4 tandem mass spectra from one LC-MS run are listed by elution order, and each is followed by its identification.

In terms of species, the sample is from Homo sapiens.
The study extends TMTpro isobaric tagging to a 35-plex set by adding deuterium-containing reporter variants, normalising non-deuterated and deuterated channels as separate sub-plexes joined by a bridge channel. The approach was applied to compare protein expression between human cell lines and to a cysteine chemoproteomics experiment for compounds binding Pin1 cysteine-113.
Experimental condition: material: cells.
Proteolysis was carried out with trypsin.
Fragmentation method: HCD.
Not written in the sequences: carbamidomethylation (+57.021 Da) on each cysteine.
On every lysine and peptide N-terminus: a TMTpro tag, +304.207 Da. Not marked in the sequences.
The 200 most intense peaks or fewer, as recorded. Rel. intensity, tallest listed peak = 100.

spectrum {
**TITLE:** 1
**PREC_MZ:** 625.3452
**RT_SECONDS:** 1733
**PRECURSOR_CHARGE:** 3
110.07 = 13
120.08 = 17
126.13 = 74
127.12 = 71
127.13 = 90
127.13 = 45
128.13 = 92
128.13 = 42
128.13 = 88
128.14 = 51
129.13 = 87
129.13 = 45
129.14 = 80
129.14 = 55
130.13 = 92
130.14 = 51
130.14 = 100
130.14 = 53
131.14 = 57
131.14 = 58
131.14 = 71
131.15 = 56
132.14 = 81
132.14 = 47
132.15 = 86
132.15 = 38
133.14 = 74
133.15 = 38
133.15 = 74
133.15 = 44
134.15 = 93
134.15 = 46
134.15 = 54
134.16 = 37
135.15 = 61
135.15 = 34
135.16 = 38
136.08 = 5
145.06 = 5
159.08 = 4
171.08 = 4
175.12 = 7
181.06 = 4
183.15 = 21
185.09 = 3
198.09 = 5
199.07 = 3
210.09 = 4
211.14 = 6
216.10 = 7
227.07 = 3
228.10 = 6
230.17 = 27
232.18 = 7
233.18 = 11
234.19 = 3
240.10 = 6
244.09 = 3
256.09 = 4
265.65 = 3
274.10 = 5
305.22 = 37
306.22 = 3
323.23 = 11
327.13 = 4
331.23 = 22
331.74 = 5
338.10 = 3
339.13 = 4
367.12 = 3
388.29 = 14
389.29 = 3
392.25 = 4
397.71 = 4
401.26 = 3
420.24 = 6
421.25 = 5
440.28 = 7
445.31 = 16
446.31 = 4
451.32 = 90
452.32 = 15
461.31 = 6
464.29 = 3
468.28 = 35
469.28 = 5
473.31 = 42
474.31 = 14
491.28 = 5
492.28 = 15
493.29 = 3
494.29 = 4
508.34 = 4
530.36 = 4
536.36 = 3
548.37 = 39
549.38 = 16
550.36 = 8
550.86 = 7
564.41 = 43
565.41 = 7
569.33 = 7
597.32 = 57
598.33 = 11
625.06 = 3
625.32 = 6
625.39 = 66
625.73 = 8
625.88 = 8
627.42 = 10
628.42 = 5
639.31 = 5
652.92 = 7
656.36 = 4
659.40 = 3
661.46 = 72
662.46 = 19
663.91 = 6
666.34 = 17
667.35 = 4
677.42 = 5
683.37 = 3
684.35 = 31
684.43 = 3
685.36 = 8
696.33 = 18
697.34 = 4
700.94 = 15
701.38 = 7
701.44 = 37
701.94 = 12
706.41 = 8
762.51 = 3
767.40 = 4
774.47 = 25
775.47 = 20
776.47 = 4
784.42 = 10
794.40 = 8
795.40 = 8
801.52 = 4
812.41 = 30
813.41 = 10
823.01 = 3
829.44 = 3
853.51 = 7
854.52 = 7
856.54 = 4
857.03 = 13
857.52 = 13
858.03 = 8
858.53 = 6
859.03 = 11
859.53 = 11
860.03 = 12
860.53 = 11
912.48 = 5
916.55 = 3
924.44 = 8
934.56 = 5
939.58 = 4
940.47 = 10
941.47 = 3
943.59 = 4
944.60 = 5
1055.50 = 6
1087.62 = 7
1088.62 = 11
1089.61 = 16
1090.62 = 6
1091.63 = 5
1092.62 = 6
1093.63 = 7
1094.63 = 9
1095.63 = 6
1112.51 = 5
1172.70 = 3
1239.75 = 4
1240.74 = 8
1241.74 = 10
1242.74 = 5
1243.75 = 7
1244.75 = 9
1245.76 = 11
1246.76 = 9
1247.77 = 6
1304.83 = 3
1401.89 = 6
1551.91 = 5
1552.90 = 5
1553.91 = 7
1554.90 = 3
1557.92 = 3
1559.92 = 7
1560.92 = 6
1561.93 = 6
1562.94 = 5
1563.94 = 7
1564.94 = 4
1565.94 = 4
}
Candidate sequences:
1) YESQQN(deam)GTPLK	0.99
Modifications: deamidation on N6 | Theoretical neutral mass: 1873.0078 Da | Error: +3.2 ppm | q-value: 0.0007
Peak assignments:
* 451.32 = y1
* 564.41 = y2
* 661.46 = y3
* 331.23 = y3++
* 762.51 = y4
* 934.56 = y6
* 468.28 = b1
* 597.32 = b2
* 684.35 = b3
* 812.41 = b4
* 940.47 = b5
* 1055.50 = b6
* 1112.51 = b7
* 801.52 = y5-H2O
* 401.26 = y5-H2O++
* 916.55 = y6-H2O
* 666.34 = b3-H2O
* 794.40 = b4-H2O
* 440.28 = a1
* 569.33 = a2
* 656.36 = a3
* 784.42 = a4
* 912.48 = a5
* 256.09 = int(N(deam)GT-H2O)
* 274.10 = int(N(deam)GT)
* 136.08 = imm(Y)
* 305.22 = intact tag
* 126.13 = reporter
* 127.12 = reporter
* 127.13 = reporter
* 127.13 = reporter
* 128.13 = reporter
* 128.13 = reporter
* 128.13 = reporter
* 128.14 = reporter
* 129.13 = reporter
* 129.13 = reporter
* 129.14 = reporter
* 129.14 = reporter
* 130.13 = reporter
* 130.14 = reporter
* 130.14 = reporter
* 130.14 = reporter
* 131.14 = reporter
* 131.14 = reporter
* 131.14 = reporter
* 131.15 = reporter
* 132.14 = reporter
* 132.14 = reporter
* 132.15 = reporter
* 132.15 = reporter
* 133.14 = reporter
* 133.15 = reporter
* 133.15 = reporter
* 133.15 = reporter
* 134.15 = reporter
* 134.15 = reporter
* 134.15 = reporter
* 134.16 = reporter
* 135.15 = reporter
* 135.15 = reporter
* 135.16 = reporter
* 306.22 = intact tag 13C
* 331.74 = y3++ 13C
* 452.32 = y1 13C
* 469.28 = b1 13C
* 565.41 = y2 13C
* 598.33 = b2 13C
* 662.46 = y3 13C
* 667.35 = b3-H2O 13C
* 685.36 = b3 13C
* 813.41 = b4 13C
* 941.47 = b5 13C

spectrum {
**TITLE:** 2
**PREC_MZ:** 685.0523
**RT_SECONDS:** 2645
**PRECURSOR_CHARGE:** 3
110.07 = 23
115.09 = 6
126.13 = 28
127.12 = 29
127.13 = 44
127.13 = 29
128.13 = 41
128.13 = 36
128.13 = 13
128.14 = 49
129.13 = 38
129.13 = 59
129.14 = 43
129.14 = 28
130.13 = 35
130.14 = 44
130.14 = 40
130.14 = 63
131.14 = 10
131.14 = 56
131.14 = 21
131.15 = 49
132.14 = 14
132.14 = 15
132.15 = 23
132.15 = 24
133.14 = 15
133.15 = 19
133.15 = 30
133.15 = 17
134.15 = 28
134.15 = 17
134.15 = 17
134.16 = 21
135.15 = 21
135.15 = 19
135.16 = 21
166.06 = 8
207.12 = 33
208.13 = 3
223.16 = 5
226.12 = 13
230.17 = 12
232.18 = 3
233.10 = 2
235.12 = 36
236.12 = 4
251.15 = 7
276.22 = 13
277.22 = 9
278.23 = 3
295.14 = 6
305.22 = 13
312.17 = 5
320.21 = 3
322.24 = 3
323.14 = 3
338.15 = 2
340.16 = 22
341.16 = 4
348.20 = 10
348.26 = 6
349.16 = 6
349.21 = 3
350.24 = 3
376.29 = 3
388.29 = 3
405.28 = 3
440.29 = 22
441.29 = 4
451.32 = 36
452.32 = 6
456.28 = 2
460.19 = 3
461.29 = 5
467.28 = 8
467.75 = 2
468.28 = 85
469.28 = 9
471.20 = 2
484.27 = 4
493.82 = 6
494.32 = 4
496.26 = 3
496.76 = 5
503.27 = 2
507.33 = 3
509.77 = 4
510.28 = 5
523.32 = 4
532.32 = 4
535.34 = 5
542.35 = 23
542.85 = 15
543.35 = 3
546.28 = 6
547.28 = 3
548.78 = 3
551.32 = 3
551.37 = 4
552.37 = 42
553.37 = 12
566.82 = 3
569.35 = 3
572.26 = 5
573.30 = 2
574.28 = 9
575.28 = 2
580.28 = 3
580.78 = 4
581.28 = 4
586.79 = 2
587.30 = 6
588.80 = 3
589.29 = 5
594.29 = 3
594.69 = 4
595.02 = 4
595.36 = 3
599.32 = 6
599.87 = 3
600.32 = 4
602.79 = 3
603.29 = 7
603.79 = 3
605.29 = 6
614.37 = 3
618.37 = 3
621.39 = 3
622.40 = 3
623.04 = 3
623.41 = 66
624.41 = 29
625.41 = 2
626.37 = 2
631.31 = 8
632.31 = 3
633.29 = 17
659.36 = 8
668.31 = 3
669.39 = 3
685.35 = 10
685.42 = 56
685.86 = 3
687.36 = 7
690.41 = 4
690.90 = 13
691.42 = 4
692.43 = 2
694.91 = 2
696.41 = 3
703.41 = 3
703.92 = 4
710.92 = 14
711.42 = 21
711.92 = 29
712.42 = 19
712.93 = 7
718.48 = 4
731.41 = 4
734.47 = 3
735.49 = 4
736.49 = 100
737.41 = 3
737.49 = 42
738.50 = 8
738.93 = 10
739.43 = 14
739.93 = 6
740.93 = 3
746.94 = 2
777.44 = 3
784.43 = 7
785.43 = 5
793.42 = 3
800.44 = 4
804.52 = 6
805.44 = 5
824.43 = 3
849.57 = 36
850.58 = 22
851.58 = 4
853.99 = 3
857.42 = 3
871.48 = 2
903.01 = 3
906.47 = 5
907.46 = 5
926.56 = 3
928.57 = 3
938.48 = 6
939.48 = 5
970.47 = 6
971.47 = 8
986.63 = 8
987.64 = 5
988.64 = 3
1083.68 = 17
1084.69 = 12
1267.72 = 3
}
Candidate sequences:
1) YM(diox)PQNPHIIATK	0.90
Modifications: dioxidation on M2 | Theoretical neutral mass: 2052.1323 Da | Error: +1.3 ppm | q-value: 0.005
Peak assignments:
* 451.32 = y1
* 552.37 = y2
* 623.41 = y3
* 736.49 = y4
* 849.57 = y5
* 986.63 = y6
* 493.82 = y6++
* 1083.68 = y7
* 542.35 = y7++
* 711.92 = y10++
* 468.28 = b1
* 631.31 = b2
* 970.47 = b5
* 602.79 = b7++
* 535.34 = y2-NH3
* 718.48 = y4-H2O
* 703.41 = y10-NH3++
* 784.43 = y11-H2O++
* 440.29 = a1
* 207.12 = int(PH-CO)
* 223.16 = int(HI-CO)
* 226.12 = int(PQ)
* 235.12 = int(PH)
* 251.15 = int(HI)
* 340.16 = int(PQN)
* 348.20 = int(PHI)
* 349.16 = int(NPH)
* 461.29 = int(PHII)
* 532.32 = int(PHIIA)
* 574.28 = int(PQNPH)
* 687.36 = int(PQNPHI)
* 110.07 = imm(H)
* 305.22 = intact tag
* 126.13 = reporter
* 127.12 = reporter
* 127.13 = reporter
* 127.13 = reporter
* 128.13 = reporter
* 128.13 = reporter
* 128.13 = reporter
* 128.14 = reporter
* 129.13 = reporter
* 129.13 = reporter
* 129.14 = reporter
* 129.14 = reporter
* 130.13 = reporter
* 130.14 = reporter
* 130.14 = reporter
* 130.14 = reporter
* 131.14 = reporter
* 131.14 = reporter
* 131.14 = reporter
* 131.15 = reporter
* 132.14 = reporter
* 132.14 = reporter
* 132.15 = reporter
* 132.15 = reporter
* 133.14 = reporter
* 133.15 = reporter
* 133.15 = reporter
* 133.15 = reporter
* 134.15 = reporter
* 134.15 = reporter
* 134.15 = reporter
* 134.16 = reporter
* 135.15 = reporter
* 135.15 = reporter
* 135.16 = reporter
* 208.13 = int(PH-CO) 13C
* 236.12 = int(PH) 13C
* 341.16 = int(PQN) 13C
* 349.21 = int(PHI) 13C
* 441.29 = a1 13C
* 452.32 = y1 13C
* 469.28 = b1 13C
* 494.32 = y6++ 13C
* 542.85 = y7++ 13C
* 543.35 = y7++ 13C2
* 553.37 = y2 13C
* 575.28 = int(PQNPH) 13C
* 624.41 = y3 13C
* 625.41 = y3 13C2
* 632.31 = b2 13C
* 712.42 = y10++ 13C
* 712.93 = y10++ 13C2
* 737.49 = y4 13C
* 738.50 = y4 13C2
* 850.58 = y5 13C
* 851.58 = y5 13C2
* 971.47 = b5 13C
* 987.64 = y6 13C
* 988.64 = y6 13C2
* 1084.69 = y7 13C

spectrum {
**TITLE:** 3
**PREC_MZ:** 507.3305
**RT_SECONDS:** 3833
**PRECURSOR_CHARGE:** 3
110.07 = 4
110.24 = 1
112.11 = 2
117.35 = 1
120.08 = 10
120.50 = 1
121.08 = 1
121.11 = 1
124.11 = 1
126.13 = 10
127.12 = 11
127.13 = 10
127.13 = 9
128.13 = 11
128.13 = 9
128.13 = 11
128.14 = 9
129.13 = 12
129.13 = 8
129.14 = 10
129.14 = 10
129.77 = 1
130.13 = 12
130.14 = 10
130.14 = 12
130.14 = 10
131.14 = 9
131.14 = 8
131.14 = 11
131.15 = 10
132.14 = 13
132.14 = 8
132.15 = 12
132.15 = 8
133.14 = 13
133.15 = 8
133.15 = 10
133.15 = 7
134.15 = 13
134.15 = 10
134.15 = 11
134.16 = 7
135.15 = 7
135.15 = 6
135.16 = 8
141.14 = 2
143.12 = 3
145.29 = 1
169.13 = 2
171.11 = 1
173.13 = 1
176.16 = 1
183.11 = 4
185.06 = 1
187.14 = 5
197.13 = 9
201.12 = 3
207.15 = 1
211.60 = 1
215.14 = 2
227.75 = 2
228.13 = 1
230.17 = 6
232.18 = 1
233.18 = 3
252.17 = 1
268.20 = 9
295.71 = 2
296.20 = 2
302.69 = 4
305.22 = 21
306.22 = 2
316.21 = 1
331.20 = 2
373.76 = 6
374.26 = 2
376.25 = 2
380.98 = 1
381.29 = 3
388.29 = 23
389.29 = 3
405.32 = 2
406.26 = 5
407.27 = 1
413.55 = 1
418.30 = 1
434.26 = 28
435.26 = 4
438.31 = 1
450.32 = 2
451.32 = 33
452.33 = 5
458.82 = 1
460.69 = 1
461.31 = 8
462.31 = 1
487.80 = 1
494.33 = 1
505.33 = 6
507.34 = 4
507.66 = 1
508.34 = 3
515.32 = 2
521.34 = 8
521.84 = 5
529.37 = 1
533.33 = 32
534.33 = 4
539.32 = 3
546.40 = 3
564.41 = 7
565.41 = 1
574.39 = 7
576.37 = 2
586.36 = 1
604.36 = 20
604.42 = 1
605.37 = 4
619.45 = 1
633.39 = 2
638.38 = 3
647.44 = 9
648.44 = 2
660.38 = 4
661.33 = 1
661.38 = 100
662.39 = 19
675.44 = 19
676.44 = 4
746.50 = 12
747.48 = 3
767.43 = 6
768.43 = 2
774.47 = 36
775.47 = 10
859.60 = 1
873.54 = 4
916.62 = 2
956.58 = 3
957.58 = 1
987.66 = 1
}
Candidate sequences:
1) EVAGLVT(-h2o)LK	0.90
Modifications: dehydration on T7 | Theoretical neutral mass: 1518.9631 Da | Error: +4.3 ppm | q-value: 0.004
Peak assignments:
* 451.32 = y1
* 564.41 = y2
* 647.44 = y3
* 373.76 = y4++
* 859.60 = y5
* 916.62 = y6
* 458.82 = y6++
* 987.66 = y7
* 494.33 = y7++
* 434.26 = b1
* 533.33 = b2
* 604.36 = b3
* 661.38 = b4
* 774.47 = b5
* 873.54 = b6
* 956.58 = b7
* 546.40 = y2-H2O
* 515.32 = b2-H2O
* 586.36 = b3-H2O
* 406.26 = a1
* 505.33 = a2
* 576.37 = a3
* 633.39 = a4
* 143.12 = int(VA-CO)
* 169.13 = int(T(-h2o)L-CO)
* 171.11 = int(VA)
* 183.11 = int(VT(-h2o))
* 197.13 = int(T(-h2o)L)
* 228.13 = int(VAG)
* 296.20 = int(LVT(-h2o))
* 305.22 = intact tag
* 126.13 = reporter
* 127.12 = reporter
* 127.13 = reporter
* 127.13 = reporter
* 128.13 = reporter
* 128.13 = reporter
* 128.13 = reporter
* 128.14 = reporter
* 129.13 = reporter
* 129.13 = reporter
* 129.14 = reporter
* 129.14 = reporter
* 130.13 = reporter
* 130.14 = reporter
* 130.14 = reporter
* 130.14 = reporter
* 131.14 = reporter
* 131.14 = reporter
* 131.14 = reporter
* 131.15 = reporter
* 132.14 = reporter
* 132.14 = reporter
* 132.15 = reporter
* 132.15 = reporter
* 133.14 = reporter
* 133.15 = reporter
* 133.15 = reporter
* 133.15 = reporter
* 134.15 = reporter
* 134.15 = reporter
* 134.15 = reporter
* 134.16 = reporter
* 135.15 = reporter
* 135.15 = reporter
* 135.16 = reporter
* 306.22 = intact tag 13C
* 374.26 = y4++ 13C
* 407.27 = a1 13C
* 435.26 = b1 13C
* 452.33 = y1 13C
* 534.33 = b2 13C
* 565.41 = y2 13C
* 605.37 = b3 13C
* 648.44 = y3 13C
* 662.39 = b4 13C
* 775.47 = b5 13C
* 957.58 = b7 13C

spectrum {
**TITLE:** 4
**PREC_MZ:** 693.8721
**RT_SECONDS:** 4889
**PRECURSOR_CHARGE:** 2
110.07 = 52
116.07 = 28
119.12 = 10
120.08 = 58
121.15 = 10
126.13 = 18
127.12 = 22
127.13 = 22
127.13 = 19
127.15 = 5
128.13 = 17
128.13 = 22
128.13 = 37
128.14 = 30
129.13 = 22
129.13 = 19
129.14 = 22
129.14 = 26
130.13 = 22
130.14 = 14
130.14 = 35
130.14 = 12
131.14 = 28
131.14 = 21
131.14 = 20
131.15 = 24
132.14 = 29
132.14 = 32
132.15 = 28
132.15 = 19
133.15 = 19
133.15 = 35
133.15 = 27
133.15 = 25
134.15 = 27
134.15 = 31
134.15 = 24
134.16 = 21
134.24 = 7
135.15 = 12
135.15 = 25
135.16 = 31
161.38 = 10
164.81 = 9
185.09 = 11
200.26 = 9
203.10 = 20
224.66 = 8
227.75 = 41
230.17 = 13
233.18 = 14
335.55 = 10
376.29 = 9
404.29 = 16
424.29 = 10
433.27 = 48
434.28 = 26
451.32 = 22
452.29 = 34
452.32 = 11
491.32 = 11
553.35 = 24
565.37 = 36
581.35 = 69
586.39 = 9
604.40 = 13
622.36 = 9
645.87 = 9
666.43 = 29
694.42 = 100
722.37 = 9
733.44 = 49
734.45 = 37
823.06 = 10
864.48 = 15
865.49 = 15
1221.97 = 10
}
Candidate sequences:
1) VSLEMATFSP as its M+1 isotope	0.99
Modifications: only the fixed ones | Theoretical neutral mass: 1384.7233 Da | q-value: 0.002
Peak assignments:
* 116.07 = y1
* 203.10 = y2
* 404.29 = b1
* 491.32 = b2
* 604.40 = b3
* 733.44 = b4
* 864.48 = b5
* 185.09 = y2-H2O
* 586.39 = b3-H2O
* 376.29 = a1
* 120.08 = imm(F)
* 126.13 = reporter
* 127.12 = reporter
* 127.13 = reporter
* 127.13 = reporter
* 128.13 = reporter
* 128.13 = reporter
* 128.13 = reporter
* 128.14 = reporter
* 129.13 = reporter
* 129.13 = reporter
* 129.14 = reporter
* 129.14 = reporter
* 130.13 = reporter
* 130.14 = reporter
* 130.14 = reporter
* 130.14 = reporter
* 131.14 = reporter
* 131.14 = reporter
* 131.14 = reporter
* 131.15 = reporter
* 132.14 = reporter
* 132.14 = reporter
* 132.15 = reporter
* 132.15 = reporter
* 133.15 = reporter
* 133.15 = reporter
* 133.15 = reporter
* 133.15 = reporter
* 134.15 = reporter
* 134.15 = reporter
* 134.15 = reporter
* 134.16 = reporter
* 135.15 = reporter
* 135.15 = reporter
* 135.16 = reporter
* 734.45 = b4 13C
* 865.49 = b5 13C